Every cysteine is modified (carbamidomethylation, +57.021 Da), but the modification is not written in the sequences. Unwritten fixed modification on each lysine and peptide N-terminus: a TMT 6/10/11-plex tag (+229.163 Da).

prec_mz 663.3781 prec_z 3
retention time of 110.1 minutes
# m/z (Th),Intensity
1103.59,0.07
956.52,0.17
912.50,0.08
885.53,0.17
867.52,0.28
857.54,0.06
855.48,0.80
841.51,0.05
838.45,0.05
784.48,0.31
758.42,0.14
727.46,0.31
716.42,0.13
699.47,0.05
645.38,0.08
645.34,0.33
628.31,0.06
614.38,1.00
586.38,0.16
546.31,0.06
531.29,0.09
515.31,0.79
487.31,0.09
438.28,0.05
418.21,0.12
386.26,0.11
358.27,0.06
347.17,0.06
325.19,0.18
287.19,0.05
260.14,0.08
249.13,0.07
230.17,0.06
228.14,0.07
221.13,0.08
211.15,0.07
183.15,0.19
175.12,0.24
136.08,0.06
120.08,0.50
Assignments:
120.08  immonium F
175.12  y1
183.15  int. PI-28
211.15  int. PI
221.13  int. TF-28
228.14  int. IN
230.17  cleaved tag
249.13  int. TF
287.19  b1
325.19  int. PIN
347.17  y3
358.27  a2
386.26  b2
418.21  y4
438.28  int. PINL
487.31  a3
515.31  b3
531.29  y5
586.38  a4
614.38  b4
628.31  y6-17
645.34  y6
699.47  a5
727.46  b5
758.42  y7
784.48  b6
838.45  y8-17
855.48  y8
857.54  a7
867.52  b7-18
885.53  b7
956.52  y9
1103.59  y10
Best candidate: GVEVIGTFTPINLAGDR - 0.99
Formula: C86[13C]4H147N22[15N]O27
Error: +9.2 ppm
Explained intensity: 93%
Bonds covered: 15 of 16
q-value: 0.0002
Protein match: Methyl-accepting chemotaxis sensory transducer (Dhaf_3136, B8G098)
Observed mass: 1987.112 Da

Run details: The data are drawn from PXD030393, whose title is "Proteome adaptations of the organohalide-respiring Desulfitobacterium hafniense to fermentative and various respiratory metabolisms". Sampled organism(s): Desulfitobacterium hafniense DCB-2. Conditions of this sample: strain: DCB-2; material: cells; extract: OFF-Gel peptide fraction; fraction: 01. Protein cleavage by trypsin. Peptides were fragmented with HCD and the spectra were recorded on Orbitrap Fusion Lumos.